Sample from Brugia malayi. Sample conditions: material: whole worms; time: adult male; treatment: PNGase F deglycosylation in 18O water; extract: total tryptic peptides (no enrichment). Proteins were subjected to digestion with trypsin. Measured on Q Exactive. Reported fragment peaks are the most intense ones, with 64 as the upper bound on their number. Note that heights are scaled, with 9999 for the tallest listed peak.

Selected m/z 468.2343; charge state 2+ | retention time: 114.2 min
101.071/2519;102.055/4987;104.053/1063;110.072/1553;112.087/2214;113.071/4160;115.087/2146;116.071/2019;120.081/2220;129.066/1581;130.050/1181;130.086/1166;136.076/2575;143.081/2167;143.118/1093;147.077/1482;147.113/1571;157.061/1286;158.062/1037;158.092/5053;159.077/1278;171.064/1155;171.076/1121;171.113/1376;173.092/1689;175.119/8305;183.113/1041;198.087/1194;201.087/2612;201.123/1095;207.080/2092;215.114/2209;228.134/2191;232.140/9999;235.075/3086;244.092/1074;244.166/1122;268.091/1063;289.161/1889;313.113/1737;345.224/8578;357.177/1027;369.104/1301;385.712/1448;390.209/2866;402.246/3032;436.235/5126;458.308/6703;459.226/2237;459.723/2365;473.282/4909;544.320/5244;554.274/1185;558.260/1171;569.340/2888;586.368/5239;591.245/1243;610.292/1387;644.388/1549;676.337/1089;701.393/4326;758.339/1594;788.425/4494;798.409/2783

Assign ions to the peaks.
[(232.140, "y2"), (345.224, "y3"), (175.119, "y1"), (458.308, "y4"), (586.368, "y5"), (436.235, "parent-CH4SO 2+"), (158.092, "y1-NH3"), (788.425, "y7"), (701.393, "y6"), (235.075, "b2"), (569.340, "y5-NH3"), (101.071, "imm. Q"), (459.723, "parent-NH3 2+"), (459.226, "parent-H2O 2+"), (112.087, "imm. R-NH3"), (215.114, "y2-NH3"), (207.080, "a2"), (385.712, "y7-H2O 2+"), (171.113, "internal IG"), (591.245, "b5"), (171.076, "b2-CH4SO"), (143.118, "internal IG-CO"), (244.092, "internal DQ"), (104.053, "imm. M"), (357.177, "internal DQI")]

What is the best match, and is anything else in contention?
M[Oxidation]SDQIIGR, probability 0.99

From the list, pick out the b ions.
b2 and b5.